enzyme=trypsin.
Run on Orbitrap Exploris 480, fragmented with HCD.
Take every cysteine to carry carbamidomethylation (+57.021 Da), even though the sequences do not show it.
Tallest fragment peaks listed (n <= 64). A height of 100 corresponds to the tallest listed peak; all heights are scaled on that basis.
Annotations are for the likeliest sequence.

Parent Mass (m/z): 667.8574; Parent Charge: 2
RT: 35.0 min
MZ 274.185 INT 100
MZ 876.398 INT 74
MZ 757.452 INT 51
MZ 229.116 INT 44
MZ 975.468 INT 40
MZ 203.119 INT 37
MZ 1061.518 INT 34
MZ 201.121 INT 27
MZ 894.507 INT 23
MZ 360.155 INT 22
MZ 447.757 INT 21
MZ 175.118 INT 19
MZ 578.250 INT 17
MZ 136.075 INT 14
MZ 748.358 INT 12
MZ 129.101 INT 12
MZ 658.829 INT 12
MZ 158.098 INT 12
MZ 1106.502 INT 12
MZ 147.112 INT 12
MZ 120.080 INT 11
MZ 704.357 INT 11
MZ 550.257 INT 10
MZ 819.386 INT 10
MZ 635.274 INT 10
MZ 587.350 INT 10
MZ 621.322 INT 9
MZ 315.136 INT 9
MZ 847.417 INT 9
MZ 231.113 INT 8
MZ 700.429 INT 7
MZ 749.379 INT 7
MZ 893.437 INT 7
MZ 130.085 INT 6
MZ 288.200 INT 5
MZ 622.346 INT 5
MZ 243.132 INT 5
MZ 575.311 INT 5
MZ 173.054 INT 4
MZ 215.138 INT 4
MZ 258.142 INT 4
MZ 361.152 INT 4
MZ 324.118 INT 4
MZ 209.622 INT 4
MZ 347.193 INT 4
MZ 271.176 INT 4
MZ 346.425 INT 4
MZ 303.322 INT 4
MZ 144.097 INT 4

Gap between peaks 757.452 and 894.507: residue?
The interval measures 137.055 and matches histidine (H), residue mass 137.059.

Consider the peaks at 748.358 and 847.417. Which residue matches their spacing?
Peak-to-peak difference 99.059; matches valine (V), residue mass 99.068.

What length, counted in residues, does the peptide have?
The peptide has 12 residues.

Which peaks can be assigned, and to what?
175.118 (y1) | 274.185 (y2) | 324.118 (b3-H2O) | 447.757 (y8²⁺) | 550.257 (a5) | 578.250 (b5) | 587.350 (y5) | 635.274 (b6) | 700.429 (y6) | 748.358 (b7) | 757.452 (y7) | 847.417 (b8) | 894.507 (y8) | 1061.518 (b10)

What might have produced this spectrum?
- [-17.0265]-QTEVHGLVVDVR, probability 99%
Another precursor seems to contribute: DLMVGDEASELR [z=2] - 229.116 (b2) | 288.200 (y2) | 360.155 (b3) | 575.311 (y5) | 876.398 (y8) | 975.468 (y9) | 1106.502 (y10)